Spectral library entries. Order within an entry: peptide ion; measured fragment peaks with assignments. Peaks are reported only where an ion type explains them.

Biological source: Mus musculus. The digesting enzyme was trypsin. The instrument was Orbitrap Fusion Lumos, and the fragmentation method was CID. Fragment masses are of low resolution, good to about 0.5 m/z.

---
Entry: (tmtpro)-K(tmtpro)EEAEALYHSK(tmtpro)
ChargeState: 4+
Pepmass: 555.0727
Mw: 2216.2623
peaks:
- [338.30, 22, "y3++"]
- [419.64, 11, "y4++"]
- [451.23, 21, "y1"]
- [498.24, 14, "b3++"]
- [511.95, 15, "y6++"]
- [533.93, 9, "b4++"]
- [538.28, 56, "y2"]
- [539.25, 13, "y2 isotope"]
- [550.58, 31, "precursor-H2O++++"]
- [598.24, 35, "b5++"]
- [633.96, 47, "b6++"]
- [657.46, 9, "y3-H2O"]
- [675.34, 19, "y3"]
- [681.57, 31, "b7-H2O++"]
- [690.48, 100, "b7++"]
- [772.04, 97, "b8++"]
P(correct): 99%

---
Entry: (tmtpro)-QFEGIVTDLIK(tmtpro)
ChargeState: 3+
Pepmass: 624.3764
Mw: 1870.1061
peaks:
- [440.34, 3, "b5++"]
- [451.19, 58, "y1"]
- [452.22, 8, "y1 isotope"]
- [489.87, 17, "b6++"]
- [531.37, 5, "b7-H2O++"]
- [540.41, 5, "b7++"]
- [564.30, 26, "y2"]
- [565.21, 7, "y2 isotope"]
- [588.91, 8, "b8-H2O++"]
- [597.92, 14, "b8++"]
- [654.53, 60, "b9++"]
- [677.41, 2, "y3"]
- [702.02, 2, "b10-H2O++"]
- [711.12, 100, "b10++"]
- [879.35, 5, "b5"]
- [880.37, 2, "b5 isotope"]
- [893.47, 1, "y5"]
- [978.43, 2, "b6"]
- [1194.49, 2, "b8"]
- [1195.64, 1, "b8 isotope"]
P(correct): 99%

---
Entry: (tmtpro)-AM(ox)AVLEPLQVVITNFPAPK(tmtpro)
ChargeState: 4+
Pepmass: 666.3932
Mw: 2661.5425
peaks:
- [274.63, 30, "y2++"]
- [347.11, 16, "b4++"]
- [358.61, 32, "y4++"]
- [403.72, 26, "b5++"]
- [432.22, 16, "y5++"]
- [451.15, 15, "y1"]
- [468.21, 29, "b6++"]
- [548.22, 66, "y2"]
- [566.14, 37, "a3"]
- [594.26, 19, "b3"]
- [596.36, 17, "y8++"]
- [645.99, 27, "y9++"]
- [686.90, 34, "b10++"]
- [693.24, 19, "b4"]
- [716.30, 62, "y4"]
- [736.48, 41, "b11++"]
- [793.09, 34, "b12++"]
- [843.48, 36, "b13++"]
- [855.43, 15, "y13-H2O++"]
- [864.55, 54, "y13++"]
- [935.48, 30, "b6"]
- [974.14, 100, "b15++"]
- [1058.06, 15, "b17++"]
P(correct): 99%

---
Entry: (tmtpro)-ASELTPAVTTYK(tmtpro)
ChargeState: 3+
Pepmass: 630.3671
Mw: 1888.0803
peaks:
- [408.89, 2, "y4++"]
- [443.35, 3, "b6-H2O++"]
- [451.29, 53, "y1"]
- [487.91, 17, "b7++"]
- [533.53, 3, "y7-H2O++"]
- [537.44, 38, "b8++"]
- [542.47, 12, "y7++"]
- [579.12, 16, "b9-H2O++"]
- [587.99, 21, "b9++"]
- [614.45, 46, "y2"]
- [615.55, 13, "y2 isotope"]
- [624.44, 3, "precursor-H2O+++"]
- [638.54, 5, "b10++"]
- [705.47, 3, "b4"]
- [711.15, 100, "b11-H2O++"]
- [715.44, 10, "y3"]
- [716.54, 3, "y3 isotope"]
- [720.14, 16, "b11++"]
- [806.47, 23, "b5"]
- [807.50, 5, "b5 isotope"]
- [816.44, 11, "y4"]
- [817.52, 2, "y4 isotope"]
- [1073.65, 4, "b8"]
- [1074.82, 2, "b8 isotope"]
P(correct): 99%

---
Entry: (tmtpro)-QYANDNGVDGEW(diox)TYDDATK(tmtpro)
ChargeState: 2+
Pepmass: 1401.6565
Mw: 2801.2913
peaks:
- [623.36, 27, "y3"]
- [738.38, 25, "y4"]
- [781.33, 12, "b4"]
- [853.54, 10, "y5"]
- [896.44, 68, "b5"]
- [897.49, 16, "b5 isotope"]
- [1010.44, 11, "b6"]
- [1117.42, 14, "y7"]
- [1166.45, 24, "b8"]
- [1281.56, 100, "b9"]
- [1282.60, 15, "b9 isotope"]
- [1317.57, 47, "y8-H2O"]
- [1338.44, 24, "b10"]
- [1467.78, 66, "b11"]
- [1468.69, 10, "b11 isotope"]
- [1503.77, 41, "y10-H2O"]
- [1521.86, 35, "y10"]
- [1685.73, 14, "b12"]
- [1906.55, 22, "y14"]
- [1931.61, 18, "b14-H2O"]
P(correct): 90%

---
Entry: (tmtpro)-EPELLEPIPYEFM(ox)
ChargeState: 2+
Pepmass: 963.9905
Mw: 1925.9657
peaks:
- [313.08, 3, "y2"]
- [424.07, 3, "y3-H2O"]
- [434.20, 8, "b1"]
- [702.25, 100, "y5"]
- [773.41, 3, "b4"]
- [886.48, 30, "b5"]
- [887.47, 16, "b5 isotope"]
- [912.39, 38, "y7"]
- [1015.51, 50, "b6"]
- [1016.52, 38, "b6 isotope"]
- [1041.43, 17, "y8"]
- [1208.66, 4, "b8-NH3"]
- [1225.55, 71, "b8"]
- [1485.92, 5, "b10"]
- [1614.90, 5, "b11"]
P(correct): 99%